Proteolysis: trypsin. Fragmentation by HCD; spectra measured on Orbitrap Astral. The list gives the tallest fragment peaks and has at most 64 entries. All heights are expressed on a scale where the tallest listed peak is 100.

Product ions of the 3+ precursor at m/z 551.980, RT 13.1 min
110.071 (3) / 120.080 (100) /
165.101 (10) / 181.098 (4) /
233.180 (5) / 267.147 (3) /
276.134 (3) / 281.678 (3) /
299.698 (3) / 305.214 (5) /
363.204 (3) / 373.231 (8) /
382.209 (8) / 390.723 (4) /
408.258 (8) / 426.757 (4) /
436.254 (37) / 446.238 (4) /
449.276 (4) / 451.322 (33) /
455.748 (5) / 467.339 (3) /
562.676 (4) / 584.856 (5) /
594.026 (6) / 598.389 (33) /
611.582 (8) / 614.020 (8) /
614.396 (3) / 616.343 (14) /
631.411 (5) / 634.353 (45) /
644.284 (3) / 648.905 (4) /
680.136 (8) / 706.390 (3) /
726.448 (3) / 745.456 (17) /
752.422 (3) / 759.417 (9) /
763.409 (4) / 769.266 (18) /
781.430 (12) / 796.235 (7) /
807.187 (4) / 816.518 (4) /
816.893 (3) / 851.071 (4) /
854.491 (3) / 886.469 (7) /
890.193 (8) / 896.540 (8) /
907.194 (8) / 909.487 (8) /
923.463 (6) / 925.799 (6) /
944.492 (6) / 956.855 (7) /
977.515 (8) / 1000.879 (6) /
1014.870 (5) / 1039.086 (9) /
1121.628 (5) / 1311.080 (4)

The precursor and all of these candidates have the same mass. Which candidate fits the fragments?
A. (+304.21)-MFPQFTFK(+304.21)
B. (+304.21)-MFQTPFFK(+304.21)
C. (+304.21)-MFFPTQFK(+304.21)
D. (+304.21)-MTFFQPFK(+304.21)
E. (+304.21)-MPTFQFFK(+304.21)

Candidate E, (+304.21)-MPTFQFFK(+304.21).

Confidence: 99%
Labelled peaks: 451.32: y1, 598.39: y2, 299.70: y2++, 745.46: y3, 373.23: y3++, 1121.63: y6, 436.25: b1, 634.35: b3, 781.43: b4, 909.49: b5, 616.34: b3-H2O, 763.41: b4-H2O, 408.26: a1, 276.13: FQ internal, 120.08: imm(F), 305.21: cleaved tag